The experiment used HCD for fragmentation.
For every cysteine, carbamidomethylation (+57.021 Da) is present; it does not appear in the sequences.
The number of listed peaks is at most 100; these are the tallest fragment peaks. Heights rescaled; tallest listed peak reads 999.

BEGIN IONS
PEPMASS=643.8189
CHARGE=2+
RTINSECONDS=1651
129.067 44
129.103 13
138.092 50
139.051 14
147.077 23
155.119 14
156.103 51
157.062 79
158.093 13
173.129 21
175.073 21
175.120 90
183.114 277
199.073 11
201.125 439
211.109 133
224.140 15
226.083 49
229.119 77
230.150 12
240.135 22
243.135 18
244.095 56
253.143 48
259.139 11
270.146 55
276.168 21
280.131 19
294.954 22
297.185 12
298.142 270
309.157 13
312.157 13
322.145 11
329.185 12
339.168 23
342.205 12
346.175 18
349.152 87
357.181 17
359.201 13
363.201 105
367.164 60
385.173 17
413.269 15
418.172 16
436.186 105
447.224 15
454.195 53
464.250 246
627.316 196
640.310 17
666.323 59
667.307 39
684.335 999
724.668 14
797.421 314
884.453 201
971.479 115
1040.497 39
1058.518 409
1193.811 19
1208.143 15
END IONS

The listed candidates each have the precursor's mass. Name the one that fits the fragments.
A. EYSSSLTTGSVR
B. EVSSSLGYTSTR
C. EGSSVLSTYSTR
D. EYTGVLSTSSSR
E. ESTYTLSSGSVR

Best fit: B
Match counts for b and y ions: 1 for A, 11 for B, 4 for C, 1 for D and 1 for E.

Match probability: 99%
Fragment annotation: int(SS-CO) 147.08; int(SS-H2O) 157.06; y(1)-NH3+ 158.09; int(SS) 175.07; y(1)+ 175.12; a(2)+ 201.13; b(2)-H2O+ 211.11; b(2)+ 229.12; y(2)-NH3+ 259.14; y(2)+ 276.17; b(3)-H2O+ 298.14; y(3)-NH3+ 346.18; y(3)+ 363.20; b(4)-H2O+ 385.17; y(4)-NH3+ 447.22; y(4)+ 464.25; y(5)+ 627.32; y(6)-H2O+ 666.32; y(6)-NH3+ 667.31; y(6)+ 684.34; y(7)+ 797.42; y(8)+ 884.45; y(9)+ 971.48; y(10)+ 1058.52